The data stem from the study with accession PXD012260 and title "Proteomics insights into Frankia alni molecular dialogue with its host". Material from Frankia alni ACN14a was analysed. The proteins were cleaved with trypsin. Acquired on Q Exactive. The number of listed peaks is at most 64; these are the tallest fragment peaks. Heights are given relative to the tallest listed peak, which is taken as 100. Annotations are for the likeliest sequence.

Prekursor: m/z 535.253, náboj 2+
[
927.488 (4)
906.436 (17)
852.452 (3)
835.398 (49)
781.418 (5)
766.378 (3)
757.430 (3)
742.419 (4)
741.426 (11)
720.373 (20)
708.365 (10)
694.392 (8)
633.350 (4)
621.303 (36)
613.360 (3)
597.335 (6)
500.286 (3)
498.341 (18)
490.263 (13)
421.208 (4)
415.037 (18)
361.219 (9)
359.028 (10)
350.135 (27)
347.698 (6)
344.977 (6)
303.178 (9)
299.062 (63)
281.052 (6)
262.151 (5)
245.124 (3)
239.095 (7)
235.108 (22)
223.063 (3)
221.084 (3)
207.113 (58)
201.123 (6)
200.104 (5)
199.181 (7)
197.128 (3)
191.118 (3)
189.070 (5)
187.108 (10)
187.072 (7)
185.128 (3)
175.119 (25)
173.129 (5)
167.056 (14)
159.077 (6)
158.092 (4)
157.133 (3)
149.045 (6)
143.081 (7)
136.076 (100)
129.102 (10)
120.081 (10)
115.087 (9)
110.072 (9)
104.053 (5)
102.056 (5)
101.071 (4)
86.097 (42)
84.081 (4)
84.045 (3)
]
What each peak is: 175.12 = y1+ +R | 262.15 = y2+ +S | 361.22 = y3+ +V | 490.26 = y4+ +E | 621.30 = y5+ +M | 720.37 = y6+ +V | 835.40 = y7+ +D | 906.44 = y8+ +A | 235.11 = b2+ +YA | 350.14 = b3+ +D | 158.09 = y1-NH3+ | 245.12 = y2-NH3+ | 207.11 = a2+ | 159.08 = AD-CO internal | 187.07 = AD internal | 187.11 = VS internal | 84.05 = Imm-E-H2O | 102.06 = Imm-E | 104.05 = Imm-M | 136.08 = Imm-Y
Proposed peptide: YADVMEVSR
Assignment confidence: 99%
Other contenders: -
Theoretical neutral mass: 1068.4910 Da
Share of listed intensity explained: 53%
Backbone bonds with an ion: 8 of 8
Taxon: Frankia alni
Measured neutral mass: 1068.491 Da
Probably co-isolated: MGVSPPVPER (2+, m/z 534.78): 189.07 = b2+ | 500.29 = y4+ | 597.34 = y5+ | 694.39 = y6+ | 781.42 = y7+